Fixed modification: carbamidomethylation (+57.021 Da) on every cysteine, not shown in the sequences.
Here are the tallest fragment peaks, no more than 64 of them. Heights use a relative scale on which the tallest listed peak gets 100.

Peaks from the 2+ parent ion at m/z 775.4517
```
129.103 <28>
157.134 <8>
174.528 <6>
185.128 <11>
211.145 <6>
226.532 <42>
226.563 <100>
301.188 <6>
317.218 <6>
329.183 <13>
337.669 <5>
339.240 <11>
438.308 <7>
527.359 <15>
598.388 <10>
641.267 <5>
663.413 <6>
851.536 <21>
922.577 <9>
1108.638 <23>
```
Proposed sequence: IASGIGEAPGVAPLKVA
Est. probability: 0.99
Error: +0.8 ppm | Bond coverage: 8 of 16 | Neutral mass: 1548.889 Da | Termini: one end was not made by the enzyme | Stretches of unproven order: I1-A2, S3-G4, G6-E7, P9-V11, P13-L14, K15-A17
Fragment annotation:
y12 1108.638
y9 851.536
y5 527.359
b4 329.183
b2 185.128
PLK internal 339.240
y6 598.388
y10 922.577
a2 157.134
PLKV internal 438.308
a4 301.188
y3 317.218

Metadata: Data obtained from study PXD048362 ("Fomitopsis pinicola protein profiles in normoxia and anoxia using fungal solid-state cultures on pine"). Derived from Fomitopsis pinicola. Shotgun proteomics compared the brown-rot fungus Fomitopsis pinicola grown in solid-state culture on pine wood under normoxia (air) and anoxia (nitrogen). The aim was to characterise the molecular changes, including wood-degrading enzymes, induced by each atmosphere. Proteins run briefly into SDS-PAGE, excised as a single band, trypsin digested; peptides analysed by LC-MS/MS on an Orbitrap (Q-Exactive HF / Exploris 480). Peptides were generated by digestion with trypsin. The measurements were made on Orbitrap Exploris 480.